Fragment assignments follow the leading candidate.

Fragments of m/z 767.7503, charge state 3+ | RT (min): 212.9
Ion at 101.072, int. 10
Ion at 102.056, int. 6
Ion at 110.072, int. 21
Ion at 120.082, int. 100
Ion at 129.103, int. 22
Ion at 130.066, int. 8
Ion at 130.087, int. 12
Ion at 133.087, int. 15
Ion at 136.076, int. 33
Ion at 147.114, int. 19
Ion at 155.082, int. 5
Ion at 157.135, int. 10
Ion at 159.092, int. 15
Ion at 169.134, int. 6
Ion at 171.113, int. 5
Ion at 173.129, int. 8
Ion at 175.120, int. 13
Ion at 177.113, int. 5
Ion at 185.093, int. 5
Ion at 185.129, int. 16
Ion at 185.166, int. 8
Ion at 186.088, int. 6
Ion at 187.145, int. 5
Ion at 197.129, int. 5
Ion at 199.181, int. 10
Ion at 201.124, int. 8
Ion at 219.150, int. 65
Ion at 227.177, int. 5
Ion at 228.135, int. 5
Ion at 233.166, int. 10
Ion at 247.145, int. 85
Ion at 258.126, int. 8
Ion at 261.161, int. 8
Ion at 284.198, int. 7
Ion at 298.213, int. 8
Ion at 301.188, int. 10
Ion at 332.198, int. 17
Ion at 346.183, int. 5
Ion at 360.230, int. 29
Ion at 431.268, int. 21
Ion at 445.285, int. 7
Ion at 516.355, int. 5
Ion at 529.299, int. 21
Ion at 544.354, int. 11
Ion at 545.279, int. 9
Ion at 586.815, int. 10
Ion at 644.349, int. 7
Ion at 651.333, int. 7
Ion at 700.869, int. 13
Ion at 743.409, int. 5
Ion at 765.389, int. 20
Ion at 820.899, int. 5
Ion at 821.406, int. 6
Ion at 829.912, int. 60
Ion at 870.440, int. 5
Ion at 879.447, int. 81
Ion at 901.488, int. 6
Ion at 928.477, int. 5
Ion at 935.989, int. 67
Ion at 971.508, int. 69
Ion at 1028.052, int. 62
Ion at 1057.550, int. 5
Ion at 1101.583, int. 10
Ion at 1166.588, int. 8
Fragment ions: y_1 +R at 175.120, y_4 +GGG at 346.183, y_6 +AQ at 545.279, y_7 +V at 644.349, y_8 +V at 743.409, y_11²⁺ +RGT at 529.299, y_12²⁺ +D at 586.815, y_13²⁺ +E at 651.333, y_15²⁺ +EV at 765.389, y_16²⁺ +E at 829.912, y_17²⁺ +V at 879.447, y_18²⁺ +L at 935.989, y_19²⁺ +A at 971.508, y_20²⁺ +L at 1028.052, y_21²⁺ +F at 1101.583, b_2 +VF at 247.145, b_3 +L at 360.230, b_4 +A at 431.268, b_5 +L at 544.354, b_12²⁺ at 700.869, y_16-H2O²⁺ at 820.899, y_16-NH3²⁺ at 821.406, y_17-H2O²⁺ at 870.440, a_2 at 219.150, a_5 at 516.355, internal LA-CO at 157.135, internal VA at 171.113, internal TV-CO at 173.129, internal LA at 185.129, internal QG at 186.088, internal TV at 201.124, internal FL-CO at 233.166, internal FL at 261.161, internal ALV at 284.198, internal LAL at 298.213, internal FLA at 332.198, internal FLAL at 445.285, Q immonium at 101.072, E immonium at 102.056, F immonium at 120.082
Possible peptides:
#1 VFLALVEEVEDRGTVVAQGGGR	0.99
PTMs: none; Intensity explained: 79%; Backbone bonds with an ion: 16 of 21; Taxon: Homo sapiens

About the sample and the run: The origin of the sample is Homo sapiens. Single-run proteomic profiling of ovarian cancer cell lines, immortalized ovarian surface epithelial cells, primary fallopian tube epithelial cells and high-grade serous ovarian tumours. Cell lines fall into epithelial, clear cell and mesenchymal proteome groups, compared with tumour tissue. Recorded for this sample: material: cell line; clinical group: cervical cancer; strain: ME180. Digestion of the proteins employed trypsin. Fragmented using HCD.